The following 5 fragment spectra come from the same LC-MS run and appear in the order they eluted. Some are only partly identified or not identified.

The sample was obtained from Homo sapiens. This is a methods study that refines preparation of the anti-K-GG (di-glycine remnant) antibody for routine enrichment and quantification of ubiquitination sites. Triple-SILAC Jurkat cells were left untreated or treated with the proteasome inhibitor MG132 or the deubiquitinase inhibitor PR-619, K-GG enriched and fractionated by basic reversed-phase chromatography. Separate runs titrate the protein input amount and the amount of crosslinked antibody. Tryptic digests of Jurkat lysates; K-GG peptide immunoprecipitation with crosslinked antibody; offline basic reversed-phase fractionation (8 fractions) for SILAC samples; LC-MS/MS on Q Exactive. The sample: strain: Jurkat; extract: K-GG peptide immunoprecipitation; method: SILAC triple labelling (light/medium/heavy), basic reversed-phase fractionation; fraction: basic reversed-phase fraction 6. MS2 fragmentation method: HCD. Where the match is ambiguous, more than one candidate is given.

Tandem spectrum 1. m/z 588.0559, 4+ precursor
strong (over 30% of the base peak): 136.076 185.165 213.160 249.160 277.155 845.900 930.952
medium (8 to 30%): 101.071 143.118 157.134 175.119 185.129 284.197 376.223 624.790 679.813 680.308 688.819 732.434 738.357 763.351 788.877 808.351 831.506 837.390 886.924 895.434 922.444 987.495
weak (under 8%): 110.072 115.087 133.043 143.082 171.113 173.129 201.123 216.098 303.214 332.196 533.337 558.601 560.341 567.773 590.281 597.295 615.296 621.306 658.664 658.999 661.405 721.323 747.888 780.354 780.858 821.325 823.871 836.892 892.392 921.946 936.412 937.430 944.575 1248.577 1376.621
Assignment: YLVLAVNTVQNKEGN(deam)C(cam)EKRL - more likely than not; alternatively YLVLAVNTVQN(deam)KEGNC(cam)EKRL - less likely
Localization is not certain.
Protein match: DNA replication ATP-dependent helicase/nuclease DNA2 (DNA2, P51530)
Protein positions: 47-66
Neutral mass: 2348.194 Da
Explained peaks, taking the likeliest candidate:
- imm C(cam), 133.04
- imm Y, 136.08
- a2, 249.16
- b2, 277.16
- b3, 376.22
- b5, 560.34
- y9++, 567.77
- y15+++, 597.30
- y10++, 624.79
- y17+++, 658.66
- y17+++ M+1, 659.00
- y11-H2O++, 679.81
- y11-NH3++, 680.31
- y11++, 688.82
- y12++, 738.36
- y13-NH3++, 780.35
- y13-NH3++ M+1, 780.86
- y13++, 788.88
- y14-H2O++, 836.89
- y14-NH3++, 837.39
- y14++, 845.90
- y15-NH3++, 886.92
- y15++, 895.43
- y16-H2O++, 921.95
- y16-NH3++, 922.44
- y16++, 930.95
- y17++, 987.50
- y10, 1248.58
- y11, 1376.62

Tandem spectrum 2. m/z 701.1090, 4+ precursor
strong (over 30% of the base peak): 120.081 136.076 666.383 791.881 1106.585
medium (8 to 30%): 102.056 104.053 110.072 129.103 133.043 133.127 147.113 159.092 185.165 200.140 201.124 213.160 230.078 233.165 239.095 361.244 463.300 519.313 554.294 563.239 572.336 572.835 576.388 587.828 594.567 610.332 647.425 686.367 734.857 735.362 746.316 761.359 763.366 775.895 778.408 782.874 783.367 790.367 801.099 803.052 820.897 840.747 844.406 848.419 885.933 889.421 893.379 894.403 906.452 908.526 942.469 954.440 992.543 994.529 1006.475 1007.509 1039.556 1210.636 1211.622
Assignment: VLLHIATEDNIGGEEGNMKFGTTLKN - highly likely
Mods: none
Elemental formula: C121H197N33O41S
Theoretical neutral mass: 2800.4065 Da
Protein match: Antizyme inhibitor 1 (AZIN1, O14977)
Protein positions: 151-176
Neutral mass: 2800.407 Da
Explained peaks:
- imm E, 102.06
- imm M, 104.05
- imm H, 110.07
- imm F, 120.08
- a2, 185.17
- b2, 213.16
- int(DN), 230.08
- b4, 463.30
- b5, 576.39
- b11++, 610.33
- b6, 647.43
- y13++, 734.86
- y13++ M+1, 735.36
- y14++, 763.37
- y15-H2O++, 782.87
- y15-NH3++, 783.37
- y15++, 791.88
- y16++, 848.42
- y8, 908.53
- y18-NH3++, 954.44
- b9, 992.54
- y9, 1039.56
- b10, 1106.59
- y11, 1210.64

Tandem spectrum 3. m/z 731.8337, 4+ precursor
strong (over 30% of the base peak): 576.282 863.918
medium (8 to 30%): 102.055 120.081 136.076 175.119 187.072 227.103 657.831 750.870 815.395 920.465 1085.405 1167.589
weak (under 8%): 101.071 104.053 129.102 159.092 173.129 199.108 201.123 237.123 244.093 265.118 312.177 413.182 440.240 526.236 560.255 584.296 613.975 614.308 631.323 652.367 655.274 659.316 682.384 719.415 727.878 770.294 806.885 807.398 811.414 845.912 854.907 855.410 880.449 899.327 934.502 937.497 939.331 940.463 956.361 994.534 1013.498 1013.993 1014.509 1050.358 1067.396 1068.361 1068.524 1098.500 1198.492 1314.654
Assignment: YTFNEDEGELPEWFVQEEKQ(deam)HRI - highly likely
Mods: deamidation on Q20
Elemental formula: C132H186N32O44
Theoretical neutral mass: 2923.3301 Da
Protein match: pre-rRNA 2'-O-ribose RNA methyltransferase FTSJ3 (FTSJ3, Q8IY81)
Protein positions: 692-714
Neutral mass: 2923.306 Da
Explained peaks:
- imm E, 102.06
- imm F, 120.08
- imm Y, 136.08
- imm W, 159.09
- a2, 237.12
- b2, 265.12
- b4, 526.24
- y13+++, 576.28
- y9++, 584.30
- y14+++, 613.98
- y14+++ M+1, 614.31
- b5, 655.27
- y10++, 657.83
- int(PEWFV), 659.32
- y5, 682.38
- y11++, 750.87
- b6, 770.29
- y12-NH3++, 806.89
- y12++, 815.40
- y13-H2O++, 854.91
- y13-NH3++, 855.41
- y13++, 863.92
- b7, 899.33
- y14++, 920.47
- b8-NH3, 939.33
- y7, 940.46
- b8, 956.36
- y16++, 1013.50
- y16++ M+1, 1013.99
- b9-H2O, 1067.40
- b9-NH3, 1068.36
- y8, 1068.52
- b9, 1085.41
- y9, 1167.59
- b10, 1198.49
- y10, 1314.65

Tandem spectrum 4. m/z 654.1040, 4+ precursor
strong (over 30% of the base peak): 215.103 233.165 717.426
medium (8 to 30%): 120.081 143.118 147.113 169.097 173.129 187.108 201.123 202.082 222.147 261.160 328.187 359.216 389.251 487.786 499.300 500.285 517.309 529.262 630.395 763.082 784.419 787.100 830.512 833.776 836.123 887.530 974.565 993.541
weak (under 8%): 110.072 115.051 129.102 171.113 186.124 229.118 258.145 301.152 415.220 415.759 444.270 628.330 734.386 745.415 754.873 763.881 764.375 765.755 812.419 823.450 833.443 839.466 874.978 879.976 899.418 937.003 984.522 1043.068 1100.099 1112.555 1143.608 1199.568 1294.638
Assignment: VDLSNVLDLHAFDSLSGISLQ(deam)KKL - highly likely
Mods: deamidation on Q21
Elemental formula: C117H193N29O38
Theoretical neutral mass: 2612.4061 Da
Neutral mass: 2612.387 Da
Explained peaks:
- imm H, 110.07
- imm F, 120.08
- a2, 187.11
- b2, 215.10
- int(LSG), 258.15
- int(SNV), 301.15
- b3, 328.19
- b4, 415.22
- b5, 529.26
- b6, 628.33
- y14-H2O++, 745.42
- b14-H2O++, 754.87
- b14++, 763.88
- y17++, 937.00
- y18++, 993.54
- y19++, 1043.07
- y20++, 1100.10
- y21++, 1143.61

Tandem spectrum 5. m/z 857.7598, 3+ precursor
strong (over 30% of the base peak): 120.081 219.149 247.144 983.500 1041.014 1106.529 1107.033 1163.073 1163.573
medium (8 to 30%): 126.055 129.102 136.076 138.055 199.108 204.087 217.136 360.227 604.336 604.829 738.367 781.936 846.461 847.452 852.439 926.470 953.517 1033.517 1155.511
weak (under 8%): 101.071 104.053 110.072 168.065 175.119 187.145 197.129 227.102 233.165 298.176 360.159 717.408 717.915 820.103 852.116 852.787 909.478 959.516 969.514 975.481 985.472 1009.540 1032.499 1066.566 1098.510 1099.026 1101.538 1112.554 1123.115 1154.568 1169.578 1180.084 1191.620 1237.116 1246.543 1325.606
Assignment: VFIMDNC(cam)EELIPEYLNFIRGV - highly likely
Mods: carbamidomethylation on C7
Elemental formula: C117H179N27O34S2
Theoretical neutral mass: 2570.2549 Da
Protein match: Heat shock protein HSP 90-alpha (HSP90AA1, P07900)
Protein positions: 368-388
Neutral mass: 2570.258 Da
Explained peaks:
- imm M, 104.05
- imm F, 120.08
- imm Y, 136.08
- int(PE-CO), 199.11
- a2, 219.15
- int(PE), 227.10
- b2, 247.14
- int(IMD), 360.16
- b3, 360.23
- y10++, 604.34
- y12++, 717.41
- y13++, 781.94
- y14++, 846.46
- y15++, 926.47
- y16++, 983.50
- y17-NH3++, 1032.50
- y17++, 1041.01
- y18++, 1106.53
- y18++ M+1, 1107.03
- y19-NH3++, 1154.57
- y19++, 1163.07
- y19++ M+1, 1163.57